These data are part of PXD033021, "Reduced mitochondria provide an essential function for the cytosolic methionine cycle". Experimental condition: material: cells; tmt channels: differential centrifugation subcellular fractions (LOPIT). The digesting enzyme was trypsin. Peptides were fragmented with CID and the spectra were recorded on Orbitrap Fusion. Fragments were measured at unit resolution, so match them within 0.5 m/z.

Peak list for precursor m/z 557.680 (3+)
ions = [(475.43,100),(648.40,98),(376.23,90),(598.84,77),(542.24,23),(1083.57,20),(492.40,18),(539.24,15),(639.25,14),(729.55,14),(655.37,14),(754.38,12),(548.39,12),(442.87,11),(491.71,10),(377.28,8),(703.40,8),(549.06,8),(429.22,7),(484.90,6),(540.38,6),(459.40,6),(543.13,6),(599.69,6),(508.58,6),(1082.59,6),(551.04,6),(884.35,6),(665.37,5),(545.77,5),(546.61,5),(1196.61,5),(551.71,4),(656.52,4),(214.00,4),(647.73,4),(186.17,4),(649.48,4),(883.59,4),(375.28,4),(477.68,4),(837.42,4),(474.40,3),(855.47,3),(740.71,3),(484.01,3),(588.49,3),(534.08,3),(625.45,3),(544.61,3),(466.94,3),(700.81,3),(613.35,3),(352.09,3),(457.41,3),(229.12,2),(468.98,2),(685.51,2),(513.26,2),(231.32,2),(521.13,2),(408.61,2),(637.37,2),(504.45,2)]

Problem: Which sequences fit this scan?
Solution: NVQSLLVTLDLVK(tmt)
Match confidence: 99%
Also possible: none close

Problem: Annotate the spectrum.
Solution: 475.43 is y(2); 648.40 is b(12)^2; 376.23 is y(1); 598.84 is b(11)^2; 542.24 is b(5); 1083.57 is b(10); 639.25 is b(12)-18^2; 729.55 is y(11)^2; 655.37 is b(6); 754.38 is b(7); 377.28 is y(1)+i; 703.40 is y(4); 429.22 is b(4); 484.90 is b(9)^2; 459.40 is y(6)^2; 543.13 is b(5)+i; 665.37 is y(10)^2; 1196.61 is b(11); 656.52 is b(6)+i; 214.00 is b(2); 186.17 is a(2); 837.42 is b(8)-18; 855.47 is b(8); 588.49 is y(3); 685.51 is y(4)-18; 637.37 is b(6)-18

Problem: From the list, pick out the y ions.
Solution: y1, y2, y3, y4, y6, y10 and y11.

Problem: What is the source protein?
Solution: Coiled-coil domain-containing protein 47 (PAPYR_8039, A0ABQ8UEV3), residues 114 to 126.